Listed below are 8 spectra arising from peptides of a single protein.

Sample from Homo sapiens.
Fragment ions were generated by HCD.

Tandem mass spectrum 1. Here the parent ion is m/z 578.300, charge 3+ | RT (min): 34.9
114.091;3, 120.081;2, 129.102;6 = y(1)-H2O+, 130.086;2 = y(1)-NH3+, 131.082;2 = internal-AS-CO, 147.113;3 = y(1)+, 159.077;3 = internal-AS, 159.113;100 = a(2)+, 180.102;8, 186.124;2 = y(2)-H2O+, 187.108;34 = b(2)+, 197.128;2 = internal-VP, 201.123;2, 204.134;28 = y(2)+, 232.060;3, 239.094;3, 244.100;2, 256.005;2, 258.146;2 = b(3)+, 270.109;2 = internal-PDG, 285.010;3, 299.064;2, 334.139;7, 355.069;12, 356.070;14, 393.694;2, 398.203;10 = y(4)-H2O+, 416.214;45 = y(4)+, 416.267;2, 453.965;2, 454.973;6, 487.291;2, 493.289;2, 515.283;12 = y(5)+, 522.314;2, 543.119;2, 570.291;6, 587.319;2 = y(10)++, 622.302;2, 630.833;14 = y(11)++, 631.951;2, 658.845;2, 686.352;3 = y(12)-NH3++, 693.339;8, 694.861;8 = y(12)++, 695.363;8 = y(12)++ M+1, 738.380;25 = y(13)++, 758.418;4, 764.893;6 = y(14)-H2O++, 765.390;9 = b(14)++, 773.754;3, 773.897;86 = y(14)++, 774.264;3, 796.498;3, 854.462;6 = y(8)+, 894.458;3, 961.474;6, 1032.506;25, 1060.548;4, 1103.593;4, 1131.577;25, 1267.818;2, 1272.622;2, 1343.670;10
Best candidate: SVASQSYRPLEVPDGK (0.99)

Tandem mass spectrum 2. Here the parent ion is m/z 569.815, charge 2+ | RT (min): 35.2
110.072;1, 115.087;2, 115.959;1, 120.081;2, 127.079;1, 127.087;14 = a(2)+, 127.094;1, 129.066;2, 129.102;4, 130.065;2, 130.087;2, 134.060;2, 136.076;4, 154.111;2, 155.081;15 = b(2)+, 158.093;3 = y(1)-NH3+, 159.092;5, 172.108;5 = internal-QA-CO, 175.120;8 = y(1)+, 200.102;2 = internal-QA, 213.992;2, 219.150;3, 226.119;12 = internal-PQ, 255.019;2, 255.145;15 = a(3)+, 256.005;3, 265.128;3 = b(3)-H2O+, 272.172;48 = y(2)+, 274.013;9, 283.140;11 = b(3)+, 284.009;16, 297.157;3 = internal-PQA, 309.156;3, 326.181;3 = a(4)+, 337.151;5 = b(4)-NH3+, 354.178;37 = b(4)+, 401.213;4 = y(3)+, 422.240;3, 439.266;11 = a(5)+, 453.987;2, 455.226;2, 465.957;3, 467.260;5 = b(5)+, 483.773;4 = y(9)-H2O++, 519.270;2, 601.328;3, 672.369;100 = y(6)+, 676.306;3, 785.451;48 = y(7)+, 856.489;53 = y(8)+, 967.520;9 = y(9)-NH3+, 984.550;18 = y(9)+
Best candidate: GPQAITGLEPR (0.99)

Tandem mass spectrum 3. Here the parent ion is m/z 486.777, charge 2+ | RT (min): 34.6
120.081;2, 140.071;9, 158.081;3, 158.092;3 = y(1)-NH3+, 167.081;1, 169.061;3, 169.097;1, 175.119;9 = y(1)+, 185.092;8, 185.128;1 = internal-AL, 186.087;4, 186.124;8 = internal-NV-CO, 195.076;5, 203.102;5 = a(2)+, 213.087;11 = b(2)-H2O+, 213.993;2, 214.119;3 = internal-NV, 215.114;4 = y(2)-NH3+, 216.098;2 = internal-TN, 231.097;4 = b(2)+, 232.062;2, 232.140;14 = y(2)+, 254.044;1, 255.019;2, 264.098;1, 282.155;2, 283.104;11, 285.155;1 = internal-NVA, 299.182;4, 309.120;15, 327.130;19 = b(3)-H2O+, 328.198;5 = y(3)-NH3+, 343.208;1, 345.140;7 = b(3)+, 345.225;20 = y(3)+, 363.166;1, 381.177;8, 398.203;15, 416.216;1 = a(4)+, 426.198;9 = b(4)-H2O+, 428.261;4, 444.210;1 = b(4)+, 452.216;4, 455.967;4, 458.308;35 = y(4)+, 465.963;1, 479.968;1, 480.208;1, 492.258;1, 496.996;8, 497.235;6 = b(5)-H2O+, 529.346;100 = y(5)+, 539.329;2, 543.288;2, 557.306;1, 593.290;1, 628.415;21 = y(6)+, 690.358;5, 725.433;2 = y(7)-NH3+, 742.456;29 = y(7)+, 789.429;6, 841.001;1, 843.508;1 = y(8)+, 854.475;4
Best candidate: Q[Deamidated]TNVALLGR (0.99)

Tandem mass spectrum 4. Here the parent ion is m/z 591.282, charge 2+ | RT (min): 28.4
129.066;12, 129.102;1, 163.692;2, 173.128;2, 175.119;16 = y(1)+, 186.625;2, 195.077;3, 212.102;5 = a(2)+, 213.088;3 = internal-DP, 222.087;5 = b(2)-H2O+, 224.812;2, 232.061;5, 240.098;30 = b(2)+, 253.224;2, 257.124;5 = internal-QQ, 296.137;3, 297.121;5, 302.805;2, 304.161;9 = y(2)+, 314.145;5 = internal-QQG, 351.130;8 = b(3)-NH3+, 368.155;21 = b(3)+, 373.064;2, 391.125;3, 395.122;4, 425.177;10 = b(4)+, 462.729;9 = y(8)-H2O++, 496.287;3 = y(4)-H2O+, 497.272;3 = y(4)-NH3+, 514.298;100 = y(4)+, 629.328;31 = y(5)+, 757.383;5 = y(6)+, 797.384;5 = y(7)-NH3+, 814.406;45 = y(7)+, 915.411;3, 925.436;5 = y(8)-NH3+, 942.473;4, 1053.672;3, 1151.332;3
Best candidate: [Gln->pyro-Glu]-QQQGQDPLER (0.99)

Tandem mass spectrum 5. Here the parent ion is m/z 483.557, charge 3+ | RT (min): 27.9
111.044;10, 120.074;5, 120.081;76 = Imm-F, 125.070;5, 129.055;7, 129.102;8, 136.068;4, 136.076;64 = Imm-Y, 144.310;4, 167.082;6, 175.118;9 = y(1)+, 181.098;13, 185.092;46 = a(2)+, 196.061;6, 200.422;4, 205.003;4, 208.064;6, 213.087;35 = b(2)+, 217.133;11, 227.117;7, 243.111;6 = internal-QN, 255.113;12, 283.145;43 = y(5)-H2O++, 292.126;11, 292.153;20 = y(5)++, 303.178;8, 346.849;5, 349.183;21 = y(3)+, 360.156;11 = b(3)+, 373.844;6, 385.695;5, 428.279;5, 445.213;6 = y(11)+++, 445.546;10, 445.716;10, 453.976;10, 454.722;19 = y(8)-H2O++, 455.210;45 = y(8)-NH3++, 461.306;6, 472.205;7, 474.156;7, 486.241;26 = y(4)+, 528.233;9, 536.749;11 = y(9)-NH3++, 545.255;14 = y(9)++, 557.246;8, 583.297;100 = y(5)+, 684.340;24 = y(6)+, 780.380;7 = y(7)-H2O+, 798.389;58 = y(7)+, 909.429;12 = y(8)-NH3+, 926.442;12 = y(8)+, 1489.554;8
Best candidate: DPFYQNTPHSSR (0.99)

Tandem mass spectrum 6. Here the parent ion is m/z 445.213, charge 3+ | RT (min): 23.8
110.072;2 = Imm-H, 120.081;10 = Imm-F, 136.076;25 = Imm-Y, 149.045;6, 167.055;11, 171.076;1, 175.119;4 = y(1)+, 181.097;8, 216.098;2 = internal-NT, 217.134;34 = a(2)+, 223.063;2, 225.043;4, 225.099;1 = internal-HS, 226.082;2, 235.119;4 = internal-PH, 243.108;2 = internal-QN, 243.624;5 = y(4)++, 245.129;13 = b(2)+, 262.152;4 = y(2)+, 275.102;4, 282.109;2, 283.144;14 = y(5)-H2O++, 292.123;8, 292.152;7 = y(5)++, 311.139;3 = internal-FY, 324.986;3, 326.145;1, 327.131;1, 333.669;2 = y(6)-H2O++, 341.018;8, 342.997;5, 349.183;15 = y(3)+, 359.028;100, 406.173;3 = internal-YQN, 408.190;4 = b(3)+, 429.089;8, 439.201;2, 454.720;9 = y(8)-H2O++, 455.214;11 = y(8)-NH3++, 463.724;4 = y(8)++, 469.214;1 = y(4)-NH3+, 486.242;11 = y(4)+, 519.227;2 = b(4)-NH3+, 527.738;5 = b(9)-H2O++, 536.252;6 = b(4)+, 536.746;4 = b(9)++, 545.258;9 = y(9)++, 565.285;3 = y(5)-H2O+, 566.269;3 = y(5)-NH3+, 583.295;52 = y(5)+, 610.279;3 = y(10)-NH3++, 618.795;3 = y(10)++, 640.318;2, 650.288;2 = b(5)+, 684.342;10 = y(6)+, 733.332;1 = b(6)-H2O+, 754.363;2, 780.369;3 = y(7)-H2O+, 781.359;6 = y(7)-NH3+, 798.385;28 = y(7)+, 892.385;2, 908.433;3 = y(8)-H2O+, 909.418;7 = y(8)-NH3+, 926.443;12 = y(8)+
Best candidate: PFYQNTPHSSR (0.99)

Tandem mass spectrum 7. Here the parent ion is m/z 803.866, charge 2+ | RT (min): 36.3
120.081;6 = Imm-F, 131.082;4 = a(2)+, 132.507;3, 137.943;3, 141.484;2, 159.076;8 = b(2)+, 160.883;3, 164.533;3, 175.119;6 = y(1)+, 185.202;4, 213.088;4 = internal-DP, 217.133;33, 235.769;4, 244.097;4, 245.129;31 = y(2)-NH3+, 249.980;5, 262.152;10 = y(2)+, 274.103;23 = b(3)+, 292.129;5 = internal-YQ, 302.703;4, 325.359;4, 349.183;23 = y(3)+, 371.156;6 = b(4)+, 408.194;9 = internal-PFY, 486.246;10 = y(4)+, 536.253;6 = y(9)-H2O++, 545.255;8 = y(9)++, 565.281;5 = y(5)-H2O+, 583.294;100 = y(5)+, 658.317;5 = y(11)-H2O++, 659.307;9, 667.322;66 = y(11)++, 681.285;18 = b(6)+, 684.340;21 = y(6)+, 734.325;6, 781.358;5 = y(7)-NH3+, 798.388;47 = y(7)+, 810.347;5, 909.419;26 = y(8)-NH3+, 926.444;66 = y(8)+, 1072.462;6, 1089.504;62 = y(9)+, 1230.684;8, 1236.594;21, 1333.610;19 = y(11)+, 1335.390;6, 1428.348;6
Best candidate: SADPFYQNTPHSSR (0.99)

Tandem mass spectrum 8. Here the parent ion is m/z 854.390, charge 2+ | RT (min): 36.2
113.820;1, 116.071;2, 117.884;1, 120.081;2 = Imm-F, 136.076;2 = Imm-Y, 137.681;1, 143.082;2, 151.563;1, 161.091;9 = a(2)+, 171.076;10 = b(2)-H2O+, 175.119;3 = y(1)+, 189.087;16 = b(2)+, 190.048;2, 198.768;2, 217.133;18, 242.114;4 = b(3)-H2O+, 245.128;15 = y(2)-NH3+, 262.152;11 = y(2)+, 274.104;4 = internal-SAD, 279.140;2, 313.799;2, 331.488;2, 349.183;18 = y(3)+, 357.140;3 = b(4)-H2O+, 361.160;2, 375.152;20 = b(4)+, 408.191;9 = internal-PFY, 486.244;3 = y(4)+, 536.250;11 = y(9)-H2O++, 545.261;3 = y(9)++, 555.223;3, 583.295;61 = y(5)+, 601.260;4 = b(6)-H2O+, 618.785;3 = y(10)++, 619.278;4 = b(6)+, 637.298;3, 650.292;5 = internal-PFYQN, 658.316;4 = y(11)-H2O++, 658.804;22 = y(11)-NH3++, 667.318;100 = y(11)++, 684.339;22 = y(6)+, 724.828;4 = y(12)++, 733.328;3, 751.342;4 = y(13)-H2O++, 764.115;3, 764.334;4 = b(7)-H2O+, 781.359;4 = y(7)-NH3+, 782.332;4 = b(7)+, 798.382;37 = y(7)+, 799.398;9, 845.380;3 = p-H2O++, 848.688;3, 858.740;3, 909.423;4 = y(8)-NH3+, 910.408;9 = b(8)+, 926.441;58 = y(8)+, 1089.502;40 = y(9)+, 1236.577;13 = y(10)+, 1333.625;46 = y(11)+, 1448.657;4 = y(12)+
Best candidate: TSADPFYQNTPHSSR (0.99)

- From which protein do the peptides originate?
  Stabilizer of axonemal microtubules 4 (SAXO4, Q7Z5V6).

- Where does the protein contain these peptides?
  SVASQSYRPLEVPDGK (85-100), GPQAITGLEPR (139-149), QQQGQDPLER (156-165), QTNVALLGR (302-310), TSADPFYQNTPHSSR (406-420), SADPFYQNTPHSSR (407-420), DPFYQNTPHSSR (409-420), PFYQNTPHSSR (410-420).

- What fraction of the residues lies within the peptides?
  61 of its 425 residues (14%).